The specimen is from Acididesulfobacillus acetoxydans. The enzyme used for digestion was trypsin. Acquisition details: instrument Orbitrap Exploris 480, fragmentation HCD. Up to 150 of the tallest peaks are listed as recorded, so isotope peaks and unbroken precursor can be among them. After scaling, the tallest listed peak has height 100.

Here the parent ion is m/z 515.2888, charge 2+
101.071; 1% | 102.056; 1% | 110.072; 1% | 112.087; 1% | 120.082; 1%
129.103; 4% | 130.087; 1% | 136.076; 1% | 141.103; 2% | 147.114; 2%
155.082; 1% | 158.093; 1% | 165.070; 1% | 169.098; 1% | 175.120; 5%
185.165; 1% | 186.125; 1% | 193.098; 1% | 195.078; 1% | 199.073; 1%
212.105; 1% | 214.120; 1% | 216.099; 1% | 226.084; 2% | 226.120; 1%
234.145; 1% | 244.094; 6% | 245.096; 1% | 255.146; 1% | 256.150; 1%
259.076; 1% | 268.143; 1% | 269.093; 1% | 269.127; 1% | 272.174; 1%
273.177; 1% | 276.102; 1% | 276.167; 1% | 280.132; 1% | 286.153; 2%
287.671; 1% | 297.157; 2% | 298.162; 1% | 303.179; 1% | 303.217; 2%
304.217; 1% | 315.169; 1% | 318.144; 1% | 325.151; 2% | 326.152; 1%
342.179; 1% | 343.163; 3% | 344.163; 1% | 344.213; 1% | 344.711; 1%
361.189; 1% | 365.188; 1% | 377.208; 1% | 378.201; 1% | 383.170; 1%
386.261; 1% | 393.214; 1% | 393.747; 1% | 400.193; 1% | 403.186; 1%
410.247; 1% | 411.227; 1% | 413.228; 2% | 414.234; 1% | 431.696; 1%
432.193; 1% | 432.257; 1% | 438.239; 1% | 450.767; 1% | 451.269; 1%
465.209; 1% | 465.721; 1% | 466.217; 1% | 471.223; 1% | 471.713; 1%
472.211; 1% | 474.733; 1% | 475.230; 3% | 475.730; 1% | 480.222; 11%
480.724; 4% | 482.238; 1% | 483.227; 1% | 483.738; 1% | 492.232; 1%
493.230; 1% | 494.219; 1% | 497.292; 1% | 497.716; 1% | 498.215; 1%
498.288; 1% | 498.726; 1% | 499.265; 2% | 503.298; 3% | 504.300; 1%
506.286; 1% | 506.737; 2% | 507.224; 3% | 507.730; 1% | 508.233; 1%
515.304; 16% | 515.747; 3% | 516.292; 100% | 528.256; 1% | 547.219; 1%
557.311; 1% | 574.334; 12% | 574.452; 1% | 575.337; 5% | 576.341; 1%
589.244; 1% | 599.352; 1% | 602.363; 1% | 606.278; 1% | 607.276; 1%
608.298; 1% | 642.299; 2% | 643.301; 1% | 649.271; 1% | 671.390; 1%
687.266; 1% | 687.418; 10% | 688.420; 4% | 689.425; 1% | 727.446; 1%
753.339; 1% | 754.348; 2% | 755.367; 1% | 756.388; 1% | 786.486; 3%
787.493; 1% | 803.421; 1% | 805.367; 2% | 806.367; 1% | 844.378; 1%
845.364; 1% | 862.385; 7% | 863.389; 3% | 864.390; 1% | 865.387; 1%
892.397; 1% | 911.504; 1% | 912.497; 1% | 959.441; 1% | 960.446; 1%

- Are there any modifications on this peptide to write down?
  The answer is no.

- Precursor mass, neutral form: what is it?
  1028.563 Da, which is the difference m/z − 1.00728 multiplied by 2.

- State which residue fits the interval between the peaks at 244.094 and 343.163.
  The residue mass of valine (V) is 99.068, which matches the gap of 99.069.

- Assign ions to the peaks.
  175.120 (y1+ +R), 303.217 (y2+ +K), 432.257 (y3+ +E), 503.298 (y4+ +A), 574.334 (y5+ +A), 287.671 (y5++), 687.418 (y6+ +I), 344.213 (y6++), 786.486 (y7+ +V), 393.747 (y7++), 450.767 (y8++ +N), 244.094 (b2+ +EN), 343.163 (b3+ +V), 158.093 (y1-NH3+), 557.311 (y5-NH3+), 226.084 (b2-H2O+), 325.151 (b3-H2O+), 438.239 (b4-H2O+), 102.056 (a1+), 216.099 (a2+), 315.169 (a3+), 506.286 (precursor-H2O++), 112.087 (imm R-NH3), 245.096 (b2+ 13C), 304.217 (y2+ 13C), 326.152 (b3-H2O+ 13C), 344.163 (b3+ 13C), 344.711 (y6++ 13C), 451.269 (y8++ 13C), 504.300 (y4+ 13C), 575.337 (y5+ 13C), 576.341 (y5+ 13C2), 688.420 (y6+ 13C), 689.425 (y6+ 13C2), 787.493 (y7+ 13C)

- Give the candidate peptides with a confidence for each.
    ENVIAAEKR [99%]